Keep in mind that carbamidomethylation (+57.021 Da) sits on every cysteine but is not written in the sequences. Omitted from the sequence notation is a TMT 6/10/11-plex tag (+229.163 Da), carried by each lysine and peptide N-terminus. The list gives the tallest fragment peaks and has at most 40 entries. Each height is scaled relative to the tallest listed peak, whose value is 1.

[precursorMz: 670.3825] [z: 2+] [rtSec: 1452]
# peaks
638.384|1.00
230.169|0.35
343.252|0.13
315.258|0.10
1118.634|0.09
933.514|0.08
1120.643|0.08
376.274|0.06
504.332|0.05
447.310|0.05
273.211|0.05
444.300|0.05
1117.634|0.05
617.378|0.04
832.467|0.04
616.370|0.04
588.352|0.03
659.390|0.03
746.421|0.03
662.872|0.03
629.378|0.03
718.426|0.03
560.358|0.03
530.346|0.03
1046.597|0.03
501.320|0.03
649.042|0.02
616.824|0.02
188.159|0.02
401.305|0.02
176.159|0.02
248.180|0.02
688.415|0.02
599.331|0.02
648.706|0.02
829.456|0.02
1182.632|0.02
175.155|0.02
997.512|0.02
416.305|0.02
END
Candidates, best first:
  LTGSASM(ox)AK: 99%
PTMs: oxidation on M7
Elemental formula: C51[13C]8H104N12[15N]2O18S
Explained intensity: 77%
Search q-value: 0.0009
Taxon: Mus musculus
Residues the ladder does not order: none
Fragment assignments:
* 230.169 = intact tag
* 315.258 = a1
* 343.252 = b1
* 376.274 = y1
* 416.305 = a2
* 444.300 = b2
* 447.310 = y2
* 501.320 = b3
* 530.346 = y3-CH4SO
* 560.358 = a4
* 588.352 = b4
* 617.378 = y4-CH4SO
* 638.384 = p-CH4SO++
* 659.390 = b5
* 688.415 = y5-CH4SO
* 718.426 = a6
* 746.421 = b6
* 829.456 = b7-CH4SO
* 832.467 = y7-CH4SO
* 933.514 = y8-CH4SO
* 997.512 = y8

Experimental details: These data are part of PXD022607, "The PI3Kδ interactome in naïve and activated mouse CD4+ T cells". Sample organism: Mus musculus. The protease used was trypsin. Tandem mass spectra were obtained on Q Exactive Plus by means of HCD fragmentation.